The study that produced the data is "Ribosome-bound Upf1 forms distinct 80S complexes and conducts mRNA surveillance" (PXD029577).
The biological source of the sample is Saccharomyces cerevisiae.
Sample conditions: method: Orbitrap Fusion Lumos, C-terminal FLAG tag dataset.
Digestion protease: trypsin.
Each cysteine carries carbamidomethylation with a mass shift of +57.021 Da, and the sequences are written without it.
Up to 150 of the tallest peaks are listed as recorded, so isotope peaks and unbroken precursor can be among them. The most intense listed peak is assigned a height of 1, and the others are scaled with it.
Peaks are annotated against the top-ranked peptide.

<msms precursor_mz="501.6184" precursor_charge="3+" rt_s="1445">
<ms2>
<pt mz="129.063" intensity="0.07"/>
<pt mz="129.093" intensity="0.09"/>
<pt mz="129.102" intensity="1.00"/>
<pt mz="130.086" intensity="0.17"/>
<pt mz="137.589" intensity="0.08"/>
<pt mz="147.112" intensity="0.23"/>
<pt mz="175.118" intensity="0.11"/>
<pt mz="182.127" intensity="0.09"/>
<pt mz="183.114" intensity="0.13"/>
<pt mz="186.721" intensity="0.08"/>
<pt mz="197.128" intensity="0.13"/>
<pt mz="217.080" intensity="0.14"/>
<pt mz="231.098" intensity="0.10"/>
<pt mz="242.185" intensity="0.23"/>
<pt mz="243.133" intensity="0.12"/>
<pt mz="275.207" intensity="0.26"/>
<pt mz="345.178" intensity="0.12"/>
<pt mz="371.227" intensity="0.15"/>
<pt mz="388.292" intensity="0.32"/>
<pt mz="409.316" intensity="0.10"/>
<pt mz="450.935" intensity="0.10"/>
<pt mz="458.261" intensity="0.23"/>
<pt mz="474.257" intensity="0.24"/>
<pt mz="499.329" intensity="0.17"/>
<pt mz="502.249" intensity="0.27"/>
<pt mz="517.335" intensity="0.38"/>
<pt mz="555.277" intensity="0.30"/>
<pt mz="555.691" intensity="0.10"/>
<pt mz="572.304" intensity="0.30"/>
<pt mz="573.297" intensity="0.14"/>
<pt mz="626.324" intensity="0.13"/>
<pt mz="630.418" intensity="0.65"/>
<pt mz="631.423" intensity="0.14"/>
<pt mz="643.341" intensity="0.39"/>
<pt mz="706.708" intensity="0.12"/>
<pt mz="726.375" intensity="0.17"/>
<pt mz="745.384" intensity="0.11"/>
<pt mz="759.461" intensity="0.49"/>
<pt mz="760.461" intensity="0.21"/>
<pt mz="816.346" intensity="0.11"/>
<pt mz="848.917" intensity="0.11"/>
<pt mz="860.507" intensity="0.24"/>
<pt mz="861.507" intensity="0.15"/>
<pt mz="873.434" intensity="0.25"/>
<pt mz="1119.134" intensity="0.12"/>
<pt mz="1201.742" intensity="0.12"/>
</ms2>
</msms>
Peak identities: 147.11 -> y1 +K, 275.21 -> y2 +K, 388.29 -> y3 +L, 517.34 -> y4 +E, 630.42 -> y5 +I, 759.46 -> y6 +E, 860.51 -> y7 +T, 345.18 -> b3 +KSE, 458.26 -> b4 +L, 572.30 -> b5 +N, 643.34 -> b6 +A, 873.43 -> b8 +TE, 129.10 -> y1-H2O, 130.09 -> y1-NH3, 499.33 -> y4-H2O, 371.23 -> y6-H2O 2+, 555.28 -> b5-NH3, 726.38 -> b7-H2O, 217.08 -> int SE, 231.10 -> int TE, 242.19 -> int LK, 243.13 -> int EL, 631.42 -> y5 iso1, 760.46 -> y6 iso1, 861.51 -> y7 iso1
Likeliest peptide: KSELNATEIELKK
Match confidence: very high, 99%
Precursor mass error: -1.2 ppm; Bonds covered: 10 of 12; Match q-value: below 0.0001; From protein: Eisosome protein 1 (EIS1, Q05050); Protein positions: 655-667; Observed mass: 1501.833 Da; Residues whose order the peaks leave open: K1-E3